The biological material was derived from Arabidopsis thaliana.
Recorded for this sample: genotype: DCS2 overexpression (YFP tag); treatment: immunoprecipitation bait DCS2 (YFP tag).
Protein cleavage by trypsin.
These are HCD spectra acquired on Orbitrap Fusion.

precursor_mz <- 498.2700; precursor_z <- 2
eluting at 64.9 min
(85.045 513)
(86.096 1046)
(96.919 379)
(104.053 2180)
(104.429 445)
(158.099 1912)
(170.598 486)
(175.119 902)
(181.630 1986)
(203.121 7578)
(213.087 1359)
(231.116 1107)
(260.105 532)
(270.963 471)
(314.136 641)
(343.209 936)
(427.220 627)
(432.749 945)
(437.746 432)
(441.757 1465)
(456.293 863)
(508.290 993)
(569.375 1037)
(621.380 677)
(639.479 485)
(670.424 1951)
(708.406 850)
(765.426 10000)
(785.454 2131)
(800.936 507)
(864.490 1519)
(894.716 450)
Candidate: MVGSISFVR 0.99
Modified residues: none | Monoisotopic mass: 994.5270 Da | Error: -1.5 ppm | Matched intensity: 59% | Backbone bonds with an ion: 6 of 8 | Peptide ends: one end was not made by the enzyme | Residues the ladder does not order: S6-V8
Annotation:
86.10	immonium L/I
104.05	immonium M
175.12	y1
203.12	a2
231.12	b2
432.75	y8^2
508.29	y4
621.38	y5
708.41	y6
765.43	y7
864.49	y8